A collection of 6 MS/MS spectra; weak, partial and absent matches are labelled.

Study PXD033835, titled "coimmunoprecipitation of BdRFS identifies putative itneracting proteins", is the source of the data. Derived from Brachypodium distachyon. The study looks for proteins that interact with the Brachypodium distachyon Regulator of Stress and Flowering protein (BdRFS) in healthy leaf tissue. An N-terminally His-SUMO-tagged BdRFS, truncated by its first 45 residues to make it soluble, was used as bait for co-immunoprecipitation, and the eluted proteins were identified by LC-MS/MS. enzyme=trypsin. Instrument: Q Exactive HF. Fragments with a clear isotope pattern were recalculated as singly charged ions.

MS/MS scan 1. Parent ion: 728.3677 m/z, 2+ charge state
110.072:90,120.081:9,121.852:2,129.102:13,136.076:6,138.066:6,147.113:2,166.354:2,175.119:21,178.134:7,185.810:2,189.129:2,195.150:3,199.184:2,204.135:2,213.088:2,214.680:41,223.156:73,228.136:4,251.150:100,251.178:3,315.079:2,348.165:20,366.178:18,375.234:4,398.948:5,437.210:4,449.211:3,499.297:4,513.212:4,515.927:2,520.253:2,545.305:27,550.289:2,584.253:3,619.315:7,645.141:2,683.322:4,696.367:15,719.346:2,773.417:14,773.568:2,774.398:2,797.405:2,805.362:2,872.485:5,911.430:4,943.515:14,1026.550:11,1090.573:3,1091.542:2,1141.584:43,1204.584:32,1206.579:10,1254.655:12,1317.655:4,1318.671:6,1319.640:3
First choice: HLDM[Oxidation]AVLDGS[Formyl]VVR [0.85]
Taxon: Brachypodium distachyon | Precursor neutral mass: 1454.721 Da | Order not fixed by the main ion series: L7-D8, G9-V12
Annotated peaks: {"175.119": "y1+", "545.305": "y5+", "773.417": "y7+", "872.485": "y8+", "943.515": "y9+", "1318.671": "y12+", "251.150": "b2+", "366.178": "b3+", "513.212": "b4+", "584.253": "b5+", "683.322": "b6+", "911.430": "b8+", "1141.584": "y11-CH4SO+", "348.165": "b3-H2O+", "520.253": "b5-CH4SO+", "223.156": "a2+", "696.367": "precursor-CH4SO++", "110.072": "immonium H"}

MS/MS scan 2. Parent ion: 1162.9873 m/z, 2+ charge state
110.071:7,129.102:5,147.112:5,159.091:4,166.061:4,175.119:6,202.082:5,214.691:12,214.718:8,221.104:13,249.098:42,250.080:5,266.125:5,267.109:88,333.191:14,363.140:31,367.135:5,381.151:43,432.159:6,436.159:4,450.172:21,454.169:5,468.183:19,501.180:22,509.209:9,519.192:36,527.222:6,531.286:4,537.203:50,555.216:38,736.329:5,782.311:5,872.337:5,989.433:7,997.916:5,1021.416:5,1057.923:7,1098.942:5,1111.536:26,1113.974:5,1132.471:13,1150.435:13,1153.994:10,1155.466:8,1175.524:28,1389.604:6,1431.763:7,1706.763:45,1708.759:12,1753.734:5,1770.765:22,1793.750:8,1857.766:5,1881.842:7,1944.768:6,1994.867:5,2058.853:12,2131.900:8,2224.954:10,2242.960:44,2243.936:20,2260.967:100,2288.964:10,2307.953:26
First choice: EHNSSPGYYDGRYW[Dioxidation]TM[Oxidation]WK [0.35]
Precursor neutral mass: 2323.960 Da
Annotated peaks: {"147.112": "y1+", "333.191": "y2+", "1175.524": "y8+", "1770.765": "y13+", "1857.766": "y14+", "2058.853": "y16+", "267.109": "b2+", "381.151": "b3+", "468.183": "b4+", "555.216": "b5+", "872.337": "b8+", "1150.435": "b10+", "129.102": "y1-H2O+", "782.311": "y5-NH3+", "1111.536": "y8-CH4SO+", "1706.763": "y13-CH4SO+", "1753.734": "y13-NH3+", "1994.867": "y16-CH4SO+", "1021.416": "y16-NH3++", "249.098": "b2-H2O+", "363.140": "b3-H2O+", "450.172": "b4-H2O+", "537.203": "b5-H2O+", "509.209": "b9-H2O++", "527.222": "a5+", "1153.994": "precursor-H2O++", "202.082": "int NS", "110.071": "immonium H", "159.091": "immonium W"}

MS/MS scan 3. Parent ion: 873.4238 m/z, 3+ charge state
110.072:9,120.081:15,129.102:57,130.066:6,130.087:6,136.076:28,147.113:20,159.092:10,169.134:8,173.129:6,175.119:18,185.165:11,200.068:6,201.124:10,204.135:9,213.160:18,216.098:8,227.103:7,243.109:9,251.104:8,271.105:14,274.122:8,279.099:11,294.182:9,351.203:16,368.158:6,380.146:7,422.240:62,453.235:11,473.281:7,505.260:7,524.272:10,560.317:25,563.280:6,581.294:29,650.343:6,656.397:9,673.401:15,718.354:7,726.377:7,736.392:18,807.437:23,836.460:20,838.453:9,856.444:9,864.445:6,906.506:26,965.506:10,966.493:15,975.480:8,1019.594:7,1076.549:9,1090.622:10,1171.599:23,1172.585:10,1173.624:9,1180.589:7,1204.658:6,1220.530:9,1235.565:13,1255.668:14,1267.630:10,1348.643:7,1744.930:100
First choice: YDSTLGIFDADVKPVGDNAISVDGK with a sodium ion in place of a proton (+21.982 Da); the site is not settled [0.40]
Precursor neutral mass: 2617.250 Da
Annotated peaks: {"147.113": "y1+", "204.135": "y2+", "505.260": "y5+", "975.480": "y10+", "1171.599": "y12+", "650.343": "y13++", "1076.549": "y21++", "279.099": "b2+", "1220.530": "b11+", "129.102": "y1-H2O+", "130.087": "y1-NH3+", "251.104": "a2+", "120.081": "immonium F", "136.076": "immonium Y"}

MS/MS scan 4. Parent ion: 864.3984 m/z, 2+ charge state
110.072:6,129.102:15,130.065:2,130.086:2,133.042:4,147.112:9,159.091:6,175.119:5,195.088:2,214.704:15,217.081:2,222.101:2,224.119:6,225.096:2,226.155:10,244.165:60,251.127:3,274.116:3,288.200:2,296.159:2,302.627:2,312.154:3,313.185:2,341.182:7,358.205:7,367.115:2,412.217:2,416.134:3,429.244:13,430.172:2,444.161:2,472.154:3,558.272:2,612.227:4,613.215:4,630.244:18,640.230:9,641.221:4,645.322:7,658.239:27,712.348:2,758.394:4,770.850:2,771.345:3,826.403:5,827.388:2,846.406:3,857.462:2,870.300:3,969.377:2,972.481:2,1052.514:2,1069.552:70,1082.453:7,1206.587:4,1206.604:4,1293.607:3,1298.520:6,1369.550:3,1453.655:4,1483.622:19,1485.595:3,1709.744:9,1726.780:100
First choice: WSC[Carbamidomethyl]SHPDVISEANPK at M+1 [0.99]
Taxon: Brachypodium distachyon | Precursor neutral mass: 1726.782 Da (M+1 peak) | Order not fixed by the main ion series: S10-E11
Annotated peaks: {"147.112": "y1+", "244.165": "y2+", "358.205": "y3+", "429.244": "y4+", "645.322": "y6+", "758.394": "y7+", "857.462": "y8+", "972.481": "y9+", "1069.552": "y10+", "1206.604": "y11+", "1293.607": "y12+", "1453.655": "y13+", "770.850": "y14++", "274.116": "b2+", "658.239": "b5+", "870.300": "b7+", "969.377": "b8+", "1082.453": "b9+", "1298.520": "b11+", "1369.550": "b12+", "1483.622": "b13+", "129.102": "y1-H2O+", "130.086": "y1-NH3+", "226.155": "y2-H2O+", "341.182": "y3-NH3+", "412.217": "y4-NH3+", "1052.514": "y10-NH3+", "416.134": "b3-H2O+", "640.230": "b5-H2O+", "630.244": "a5+", "1726.780": "precursor+", "217.081": "int SE", "225.096": "int SH", "312.154": "int PDV", "472.154": "int SC[Carbamidomethyl]SH", "110.072": "immonium H", "133.042": "immonium C(cam)", "159.091": "immonium W", "771.345": "y14++ 13C"}

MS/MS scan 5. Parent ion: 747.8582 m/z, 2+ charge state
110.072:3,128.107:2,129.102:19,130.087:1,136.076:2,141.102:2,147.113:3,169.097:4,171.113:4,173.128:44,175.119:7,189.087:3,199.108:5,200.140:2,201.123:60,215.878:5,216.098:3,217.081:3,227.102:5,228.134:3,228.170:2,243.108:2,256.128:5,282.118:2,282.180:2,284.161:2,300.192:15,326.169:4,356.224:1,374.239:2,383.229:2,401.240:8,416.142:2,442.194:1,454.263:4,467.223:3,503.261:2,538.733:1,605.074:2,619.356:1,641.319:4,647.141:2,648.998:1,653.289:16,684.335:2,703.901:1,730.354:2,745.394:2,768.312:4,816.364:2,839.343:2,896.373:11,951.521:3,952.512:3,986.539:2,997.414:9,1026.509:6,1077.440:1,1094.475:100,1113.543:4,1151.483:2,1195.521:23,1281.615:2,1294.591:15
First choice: TVVTPTGADGEYER [0.99]
Taxon: Brachypodium distachyon | Precursor neutral mass: 1493.702 Da | Order not fixed by the main ion series: T1-V2, G7-A8, G10-E11, Y12-E13
Annotated peaks: {"175.119": "y1+", "467.223": "y3+", "653.289": "y5+", "768.312": "y6+", "896.373": "y8+", "997.414": "y9+", "1094.475": "y10+", "1195.521": "y11+", "1294.591": "y12+", "201.123": "b2+", "300.192": "b3+", "401.240": "b4+", "1077.440": "y10-NH3+", "538.733": "y10-H2O++", "282.180": "b3-H2O+", "383.229": "b4-H2O+", "173.128": "a2+", "171.113": "int TP-CO", "199.108": "int TP", "256.128": "int PTG", "442.194": "int PTGAD", "136.076": "immonium Y"}

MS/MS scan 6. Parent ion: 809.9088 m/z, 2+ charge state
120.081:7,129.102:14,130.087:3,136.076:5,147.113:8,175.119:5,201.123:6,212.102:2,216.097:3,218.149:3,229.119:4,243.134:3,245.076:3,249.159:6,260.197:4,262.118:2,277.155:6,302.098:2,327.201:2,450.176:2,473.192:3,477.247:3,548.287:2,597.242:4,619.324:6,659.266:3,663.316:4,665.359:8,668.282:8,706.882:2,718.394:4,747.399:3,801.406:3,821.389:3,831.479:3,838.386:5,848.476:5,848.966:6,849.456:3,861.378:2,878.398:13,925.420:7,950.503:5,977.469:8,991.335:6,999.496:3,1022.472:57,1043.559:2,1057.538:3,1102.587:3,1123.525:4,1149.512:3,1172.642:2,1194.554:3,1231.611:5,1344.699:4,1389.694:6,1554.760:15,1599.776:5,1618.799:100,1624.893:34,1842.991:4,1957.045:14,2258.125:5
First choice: DIEDADKLVAAMQAK at M+1 [0.90]
Taxon: Brachypodium distachyon | Precursor neutral mass: 1617.803 Da (M+1 peak) | Order not fixed by the main ion series: D1-I2, E3-D4, A5-K7, M12-Q13
Annotated peaks: {"147.113": "y1+", "218.149": "y2+", "477.247": "y4+", "548.287": "y5+", "619.324": "y6+", "718.394": "y7+", "831.479": "y8+", "1389.694": "y13+", "229.119": "b2+", "473.192": "b4+", "999.496": "b9+", "129.102": "y1-H2O+", "130.087": "y1-NH3+", "201.123": "a2+"}